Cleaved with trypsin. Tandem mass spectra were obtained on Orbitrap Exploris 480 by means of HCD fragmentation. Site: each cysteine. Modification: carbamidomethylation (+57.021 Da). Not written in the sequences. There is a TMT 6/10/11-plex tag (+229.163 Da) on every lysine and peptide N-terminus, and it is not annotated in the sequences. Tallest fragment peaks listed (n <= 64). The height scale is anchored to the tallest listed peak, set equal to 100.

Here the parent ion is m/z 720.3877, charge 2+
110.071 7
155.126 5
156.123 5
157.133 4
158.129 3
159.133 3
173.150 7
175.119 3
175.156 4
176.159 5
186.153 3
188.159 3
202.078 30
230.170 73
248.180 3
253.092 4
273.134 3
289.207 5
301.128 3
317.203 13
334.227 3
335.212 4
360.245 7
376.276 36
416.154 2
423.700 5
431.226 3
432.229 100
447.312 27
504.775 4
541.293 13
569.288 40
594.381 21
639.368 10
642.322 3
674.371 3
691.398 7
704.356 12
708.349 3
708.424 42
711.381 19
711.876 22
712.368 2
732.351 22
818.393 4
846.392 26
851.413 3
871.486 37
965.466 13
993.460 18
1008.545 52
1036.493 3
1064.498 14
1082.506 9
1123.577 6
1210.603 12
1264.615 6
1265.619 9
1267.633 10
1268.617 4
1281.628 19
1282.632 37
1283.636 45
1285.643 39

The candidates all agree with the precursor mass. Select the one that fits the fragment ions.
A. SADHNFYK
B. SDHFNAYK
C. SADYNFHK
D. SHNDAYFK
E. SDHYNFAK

SDHYNFAK, option E.

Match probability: 99%
Annotation:
* 110.071 = imm H
* 230.170 = cleaved tag
* 253.092 = int DH
* 273.134 = int HY-CO
* 289.207 = a1
* 301.128 = int HY
* 317.203 = b1
* 376.276 = y1
* 416.154 = int DHY
* 423.700 = b5++
* 432.229 = b2
* 447.312 = y2
* 504.775 = y6++
* 541.293 = a3
* 569.288 = b3
* 594.381 = y3
* 691.398 = y4-NH3
* 704.356 = a4
* 708.424 = y4
* 711.381 = precursor-H2O++
* 711.876 = precursor-NH3++
* 732.351 = b4
* 818.393 = a5
* 846.392 = b5
* 871.486 = y5
* 965.466 = a6
* 993.460 = b6
* 1008.545 = y6
* 1064.498 = b7
* 1123.577 = y7